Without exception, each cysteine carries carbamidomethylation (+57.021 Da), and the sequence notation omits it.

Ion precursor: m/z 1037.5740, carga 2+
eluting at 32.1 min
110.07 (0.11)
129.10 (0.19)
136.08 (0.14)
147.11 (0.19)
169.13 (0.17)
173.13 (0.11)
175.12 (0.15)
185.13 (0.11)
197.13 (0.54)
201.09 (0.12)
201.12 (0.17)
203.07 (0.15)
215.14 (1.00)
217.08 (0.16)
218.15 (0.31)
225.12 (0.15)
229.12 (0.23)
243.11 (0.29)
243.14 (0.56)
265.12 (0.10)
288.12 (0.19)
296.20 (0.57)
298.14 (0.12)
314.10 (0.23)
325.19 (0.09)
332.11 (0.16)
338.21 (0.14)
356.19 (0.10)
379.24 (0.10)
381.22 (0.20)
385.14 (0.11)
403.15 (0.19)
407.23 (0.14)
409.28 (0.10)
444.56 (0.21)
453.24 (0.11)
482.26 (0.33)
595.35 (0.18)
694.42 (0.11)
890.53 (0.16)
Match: ELLDSEAALNQPVVITYAK
Confidence in the match: fairly confident, 90%
Alternatives: none
Molecular formula: C93H152N22O31 | Calculated monoisotopic mass: 2073.0994 Da | Mass error: +16.4 ppm | Intensity explained: 86% | Backbone bonds with an ion: 8 of 18 | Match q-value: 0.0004 | Measured neutral mass: 2073.133 Da | Order not shown by the fragments: E1-L2, L3-Q11, P12-V13
Fragment annotation:
147.11,y1 +K
218.15,y2 +A
381.22,y3 +Y
482.26,y4 +T
595.35,y5 +I
694.42,y6 +V
890.53,y8 +PV
243.14,b2 +EL
129.10,y1-H2O
201.12,y2-NH3
225.12,b2-H2O
338.21,b3-H2O
453.24,b4-H2O
215.14,a2
169.13,PV-CO internal
185.13,AL internal
197.13,PV internal
201.09,EA internal
203.07,DS internal
217.08,SE internal
229.12,LD internal
243.11,NQ internal
265.12,TY internal
288.12,SEA internal
296.20,PVV internal
314.10,DSE-H2O internal
325.19,QPV internal
332.11,DSE internal
403.15,DSEA internal
409.28,PVVI internal
136.08,imm Y

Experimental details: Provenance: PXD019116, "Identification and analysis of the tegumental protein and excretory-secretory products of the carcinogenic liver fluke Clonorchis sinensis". The study covers Rattus norvegicus and Clonorchis sinensis. Proteome characterisation of adult Clonorchis sinensis liver flukes, a carcinogenic parasite, to find excretory-secretory products, tegument proteins and outer surface proteins. Three fractions were each analysed once: 6-h culture supernatant, sequentially extracted tegument, and surface-biotinylated proteins purified by streptavidin. Recorded for this sample: time: adult stage. Peptides were generated by digestion with trypsin. The mass spectrometer was LTQ Orbitrap Elite.